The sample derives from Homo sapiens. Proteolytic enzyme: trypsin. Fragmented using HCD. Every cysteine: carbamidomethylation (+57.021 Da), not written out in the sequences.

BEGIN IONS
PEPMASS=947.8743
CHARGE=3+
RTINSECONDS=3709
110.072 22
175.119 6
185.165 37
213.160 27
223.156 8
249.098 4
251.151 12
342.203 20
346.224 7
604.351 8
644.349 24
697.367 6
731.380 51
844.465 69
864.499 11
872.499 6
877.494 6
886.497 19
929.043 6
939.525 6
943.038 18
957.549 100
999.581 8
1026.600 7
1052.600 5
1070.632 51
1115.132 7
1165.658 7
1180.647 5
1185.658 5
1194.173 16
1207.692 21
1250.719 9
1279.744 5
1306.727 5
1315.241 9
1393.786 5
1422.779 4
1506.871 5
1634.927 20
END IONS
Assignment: LVELGTGSLRGPVNLQHLILSGNQLGR
ID confidence: confident, 99%
Molecular formula: C124H213N39O37
Share of listed intensity explained: 91%
Bond coverage: 16 of 26
Source protein: Leucine-rich repeat and fibronectin type-III domain-containing protein 4 (LRFN4, Q6PJG9)
Measured neutral mass: 2840.601 Da
Residues whose order the peaks leave open: L1-V2, G7-R10, G11-V13, G22-G26
Explained peaks: 110.072 [Imm-H], 175.119 [y1], 185.165 [a2], 213.160 [b2], 223.156 [HL-CO internal], 251.151 [HL internal], 342.203 [b3], 604.351 [y11(2+)], 644.349 [y6], 731.380 [y7], 844.465 [y8], 877.494 [b17-H2O(2+)], 886.497 [b17(2+)], 943.038 [b18(2+)], 957.549 [y9], 999.581 [b19(2+)], 1026.600 [b10], 1070.632 [y10], 1115.132 [y21(2+)], 1165.658 [y22(2+)], 1185.658 [y23-NH3(2+)], 1194.173 [y23(2+)], 1207.692 [y11], 1250.719 [y24(2+)], 1279.744 [b13], 1306.727 [y25-NH3(2+)], 1315.241 [y25(2+)], 1393.786 [b14], 1506.871 [b15], 1634.927 [b16]